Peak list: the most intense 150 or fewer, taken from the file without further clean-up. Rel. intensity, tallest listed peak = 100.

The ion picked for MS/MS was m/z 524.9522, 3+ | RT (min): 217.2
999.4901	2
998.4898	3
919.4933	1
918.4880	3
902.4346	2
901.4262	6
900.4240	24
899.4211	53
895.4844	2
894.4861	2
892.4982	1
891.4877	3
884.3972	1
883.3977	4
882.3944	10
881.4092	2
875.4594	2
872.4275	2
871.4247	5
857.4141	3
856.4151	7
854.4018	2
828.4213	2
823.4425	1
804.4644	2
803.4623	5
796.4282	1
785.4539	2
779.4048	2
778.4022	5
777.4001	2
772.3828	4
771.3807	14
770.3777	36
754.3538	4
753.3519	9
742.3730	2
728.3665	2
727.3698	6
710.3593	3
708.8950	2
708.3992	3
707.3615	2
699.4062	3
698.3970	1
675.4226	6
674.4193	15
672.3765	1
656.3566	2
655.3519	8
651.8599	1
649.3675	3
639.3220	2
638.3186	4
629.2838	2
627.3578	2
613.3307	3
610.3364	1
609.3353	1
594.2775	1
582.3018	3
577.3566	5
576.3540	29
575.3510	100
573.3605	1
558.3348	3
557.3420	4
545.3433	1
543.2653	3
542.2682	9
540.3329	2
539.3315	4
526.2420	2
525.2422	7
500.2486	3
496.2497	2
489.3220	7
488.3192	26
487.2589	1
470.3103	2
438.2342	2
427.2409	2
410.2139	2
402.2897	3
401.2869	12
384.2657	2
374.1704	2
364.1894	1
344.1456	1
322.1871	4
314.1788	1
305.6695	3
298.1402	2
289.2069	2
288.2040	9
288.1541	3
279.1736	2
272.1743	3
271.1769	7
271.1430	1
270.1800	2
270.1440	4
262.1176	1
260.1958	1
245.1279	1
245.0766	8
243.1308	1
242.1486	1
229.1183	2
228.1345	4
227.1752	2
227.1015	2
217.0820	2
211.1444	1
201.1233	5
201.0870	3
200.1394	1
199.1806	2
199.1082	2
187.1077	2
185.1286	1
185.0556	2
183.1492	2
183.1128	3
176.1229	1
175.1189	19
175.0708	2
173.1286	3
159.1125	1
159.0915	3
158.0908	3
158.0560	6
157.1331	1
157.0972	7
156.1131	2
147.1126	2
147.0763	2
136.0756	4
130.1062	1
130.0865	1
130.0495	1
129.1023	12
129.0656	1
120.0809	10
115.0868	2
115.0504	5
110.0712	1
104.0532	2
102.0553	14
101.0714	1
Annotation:
mz,ion
175.1189,y1
288.2040,y2
401.2869,y3
488.3192,y4
575.3510,y5
674.4193,y6
803.4623,y7
918.4880,y8
651.8599,y11^2
708.3992,y12^2
158.0560,b1
271.1430,b2
427.2409,b3
542.2682,b4
655.3519,b5
770.3777,b6
899.4211,b7
998.4898,b8
158.0908,y1-NH3
271.1769,y2-NH3
470.3103,y4-H2O
557.3420,y5-H2O
279.1736,y5-H2O^2
785.4539,y7-H2O
410.2139,b3-NH3
753.3519,b6-NH3
881.4092,b7-H2O
882.3944,b7-NH3
627.3578,a5
871.4247,a7
147.0763,int(SS-CO)
159.1125,int(VS-CO)
173.1286,int(SL-CO)
175.0708,int(SS)
183.1128,int(SL-H2O)
187.1077,int(VS)
199.1806,int(LL-CO)
201.1233,int(SL)
217.0820,int(DE-CO)
227.1752,int(LL)
229.1183,int(DI)
245.0766,int(DE)
270.1440,int(SSL-H2O)
288.1541,int(SSL)
344.1456,int(DID)
500.2486,int(RDID)
102.0553,imm. E
176.1229,y1 M+1
289.2069,y2 M+1
402.2897,y3 M+1
489.3220,y4 M+1
576.3540,y5 M+1
577.3566,y5 M+2
656.3566,b5 M+1
675.4226,y6 M+1
708.8950,y12^2 M+1
754.3538,b6-NH3 M+1
771.3807,b6 M+1
772.3828,b6 M+2
804.4644,y7 M+1
872.4275,a7 M+1
883.3977,b7-NH3 M+1
884.3972,b7-NH3 M+2
900.4240,b7 M+1
901.4262,b7 M+2
902.4346,b7 M+3
919.4933,y8 M+1
999.4901,b8 M+1
Proposed sequence: [+43.0058]-NLRDIDEVSSLLR
Match confidence: confident
Modifications: carbamylation on the N-terminus; Formula: C65H113N21O24; Matched intensity: 73%; Bond coverage: 12 of 12; Source protein: T-complex protein 1 subunit theta (CCT8, P50990); Species: Homo sapiens; Observed mass: 1571.835 Da

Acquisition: This sample is of Homo sapiens origin. The sample: material: cell line; strain: SNU119. Protein cleavage by trypsin. Peptides were fragmented with HCD.